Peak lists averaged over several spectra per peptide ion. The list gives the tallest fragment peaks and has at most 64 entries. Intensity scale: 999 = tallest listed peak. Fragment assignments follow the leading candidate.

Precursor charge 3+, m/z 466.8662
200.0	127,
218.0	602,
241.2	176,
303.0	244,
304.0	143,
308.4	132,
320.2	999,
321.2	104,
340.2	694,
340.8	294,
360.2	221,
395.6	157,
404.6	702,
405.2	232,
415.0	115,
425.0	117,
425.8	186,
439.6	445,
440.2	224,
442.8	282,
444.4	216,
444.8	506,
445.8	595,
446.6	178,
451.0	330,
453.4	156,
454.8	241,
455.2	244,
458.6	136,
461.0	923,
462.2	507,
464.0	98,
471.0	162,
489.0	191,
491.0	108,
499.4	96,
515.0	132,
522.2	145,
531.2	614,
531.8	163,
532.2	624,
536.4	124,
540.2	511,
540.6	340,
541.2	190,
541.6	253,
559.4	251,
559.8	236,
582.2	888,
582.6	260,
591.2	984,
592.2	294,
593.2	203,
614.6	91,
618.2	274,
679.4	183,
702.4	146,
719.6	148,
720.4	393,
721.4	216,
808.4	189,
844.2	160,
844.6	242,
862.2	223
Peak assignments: 218.0 y2, 462.2 y4, 720.4 y6, 540.2 y9^2, 320.2 b2, 532.2 b4, 340.2 b5^2, 404.6 b6^2, 582.2 b9-H2O^2, 591.2 y5 or b9^2, 461.0 p-H2O^3, 721.4 y6 iso1
Best hit: YRPDM(+15.99)EEEDAK, 99%
Calculated mass: 1397.5769 Da

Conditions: Material from Danio rerio was analysed. How were the ions fragmented? By CID. MS2 resolution: low (0.5 m/z tolerance).